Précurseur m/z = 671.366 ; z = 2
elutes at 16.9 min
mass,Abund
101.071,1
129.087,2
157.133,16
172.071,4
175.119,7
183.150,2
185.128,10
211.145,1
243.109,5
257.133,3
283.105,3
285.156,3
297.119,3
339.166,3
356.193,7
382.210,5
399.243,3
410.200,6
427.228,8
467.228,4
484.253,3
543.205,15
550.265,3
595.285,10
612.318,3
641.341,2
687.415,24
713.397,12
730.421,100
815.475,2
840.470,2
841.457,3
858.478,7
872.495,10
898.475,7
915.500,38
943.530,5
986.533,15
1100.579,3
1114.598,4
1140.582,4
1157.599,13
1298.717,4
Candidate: ALGNAGQPSSIK[+43.0058]R
Certainty: 90%
Competing matches: -
PTMs: carbamylation on K12 | Elemental formula: C55H96N20O19 | Bonds covered: 7 of 12 | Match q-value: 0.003 | Precursor neutral mass: 1340.717 Da | Order taken from the database: A1-L2, P8-K12
Fragment matches:
101.071	imm. Q
157.133	a2
172.071	int. GN
175.119	y1
185.128	b2
243.109	int. GNA
285.156	int. LGN
339.166	b4-NH3
356.193	b4
410.200	b5-NH3
427.228	b5
467.228	b6-NH3
484.253	b6
595.285	b7-NH3
713.397	y6-NH3
730.421	y6
840.470	y7-H2O
841.457	y7-NH3
858.478	y7
898.475	y8-NH3
915.500	y8
986.533	y9
1100.579	y10
1140.582	y11-NH3
1157.599	y11

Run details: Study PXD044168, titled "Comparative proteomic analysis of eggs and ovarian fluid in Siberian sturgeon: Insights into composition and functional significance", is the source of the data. Sample: Acipenser baerii. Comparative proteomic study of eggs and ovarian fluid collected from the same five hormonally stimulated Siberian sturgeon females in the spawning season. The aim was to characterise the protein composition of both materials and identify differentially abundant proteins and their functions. Cleavage enzyme: trypsin. Spectra from Orbitrap Exploris 480.